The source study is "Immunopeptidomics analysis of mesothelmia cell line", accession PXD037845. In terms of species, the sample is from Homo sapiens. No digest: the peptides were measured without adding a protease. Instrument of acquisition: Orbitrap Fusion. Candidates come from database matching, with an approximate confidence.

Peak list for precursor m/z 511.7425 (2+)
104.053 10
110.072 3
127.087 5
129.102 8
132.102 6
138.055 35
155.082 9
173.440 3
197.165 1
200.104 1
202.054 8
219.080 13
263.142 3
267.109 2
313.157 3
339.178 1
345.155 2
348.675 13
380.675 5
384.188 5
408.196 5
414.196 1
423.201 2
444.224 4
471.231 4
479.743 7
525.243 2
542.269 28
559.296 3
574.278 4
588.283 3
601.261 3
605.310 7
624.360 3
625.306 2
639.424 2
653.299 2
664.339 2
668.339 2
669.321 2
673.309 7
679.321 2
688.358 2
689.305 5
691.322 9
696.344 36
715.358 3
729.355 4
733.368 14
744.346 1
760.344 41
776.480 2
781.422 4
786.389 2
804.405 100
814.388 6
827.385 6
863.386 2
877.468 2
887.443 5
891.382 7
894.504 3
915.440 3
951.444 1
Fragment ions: 132.102 y1+, 263.142 y2+, 605.310 y5+, 733.368 y6+, 804.405 y7+, 951.444 y8+, 219.080 b2+, 574.278 b5+, 760.344 b7+, 380.675 b7++, 891.382 b8+, 588.283 y5-NH3+, 715.358 y6-H2O+, 786.389 y7-H2O+, 887.443 y8-CH4SO+, 155.082 b2-CH4SO+, 696.344 b7-CH4SO+, 827.385 b8-CH4SO+, 863.386 a8+, 479.743 parent-CH4SO++, 200.104 internal AQ, 471.231 internal QRAD, 104.053 M immonium
Interpretation: AM[+15.9949]AQRADML (prob. 0.98)
Modifications: oxidation on M2
Elemental formula: C40H71N13O14S2
Intensity explained: 59%
Source protein: Nuclear receptor corepressor 2 (NCOR2, Q9Y618)
Position in protein: 1702-1710
Observed mass: 1021.470 Da
Probable second peptide in the scan: KLIGQVHEV (2+), giving 384.188 y3+, 639.424 b6+, 668.339 y6+, 776.480 b7+, 781.422 y7+, 894.504 y8+